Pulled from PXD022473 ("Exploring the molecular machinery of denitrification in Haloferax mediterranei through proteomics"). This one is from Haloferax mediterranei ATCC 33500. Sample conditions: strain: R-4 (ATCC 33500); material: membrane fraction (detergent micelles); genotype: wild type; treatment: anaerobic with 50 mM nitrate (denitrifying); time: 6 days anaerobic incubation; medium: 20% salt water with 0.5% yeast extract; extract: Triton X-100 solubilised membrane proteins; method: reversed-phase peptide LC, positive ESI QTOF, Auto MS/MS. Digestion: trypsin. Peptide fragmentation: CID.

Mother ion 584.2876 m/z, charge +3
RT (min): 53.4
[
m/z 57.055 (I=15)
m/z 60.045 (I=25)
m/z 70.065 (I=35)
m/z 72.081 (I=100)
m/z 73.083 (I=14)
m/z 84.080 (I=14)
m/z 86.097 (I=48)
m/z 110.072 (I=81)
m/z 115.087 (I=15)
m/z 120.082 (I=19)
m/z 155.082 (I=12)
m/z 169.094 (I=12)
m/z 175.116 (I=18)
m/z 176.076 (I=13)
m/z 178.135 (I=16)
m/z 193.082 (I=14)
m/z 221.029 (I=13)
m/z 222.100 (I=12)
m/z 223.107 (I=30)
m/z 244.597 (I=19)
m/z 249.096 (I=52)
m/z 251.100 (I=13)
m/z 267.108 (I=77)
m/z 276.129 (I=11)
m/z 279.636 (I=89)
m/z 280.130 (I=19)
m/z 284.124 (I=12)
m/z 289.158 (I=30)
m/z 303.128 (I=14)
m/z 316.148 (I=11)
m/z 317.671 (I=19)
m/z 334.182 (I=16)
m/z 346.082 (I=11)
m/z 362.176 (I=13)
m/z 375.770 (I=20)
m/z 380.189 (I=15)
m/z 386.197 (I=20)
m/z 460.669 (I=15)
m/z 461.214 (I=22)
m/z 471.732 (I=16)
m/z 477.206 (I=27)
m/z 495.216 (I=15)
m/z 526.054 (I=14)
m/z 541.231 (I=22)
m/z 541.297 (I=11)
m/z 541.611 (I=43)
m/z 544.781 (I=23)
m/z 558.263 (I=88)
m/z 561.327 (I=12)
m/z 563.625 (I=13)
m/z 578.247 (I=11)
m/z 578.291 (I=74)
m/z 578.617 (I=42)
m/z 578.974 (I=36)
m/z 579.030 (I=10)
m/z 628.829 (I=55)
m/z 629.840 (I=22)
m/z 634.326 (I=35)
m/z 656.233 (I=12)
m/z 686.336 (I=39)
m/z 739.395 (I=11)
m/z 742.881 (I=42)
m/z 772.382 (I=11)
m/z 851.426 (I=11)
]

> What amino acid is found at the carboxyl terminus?
R, arginine.

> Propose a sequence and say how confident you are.
- EHIDPAFGLHPYQAR, strong, 90%

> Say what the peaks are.
imm. P 70.07
imm. L/I 86.10
imm. H 110.07
imm. F 120.08
internal-PA 169.09
y1 175.12
b2-H2O 249.10
b2 267.11
internal-DPA 284.12
y5++ 317.67
b3-H2O 362.18
b3 380.19
y6++ 386.20
b4-H2O 477.21
b4 495.22
y9++ 544.78
p-H2O+++ 578.29
p-NH3+++ 578.62
y11++ 628.83
y5 634.33
y12++ 686.34
y13++ 742.88

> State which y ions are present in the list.
y1, y5, y6, y9, y11, y12 and y13.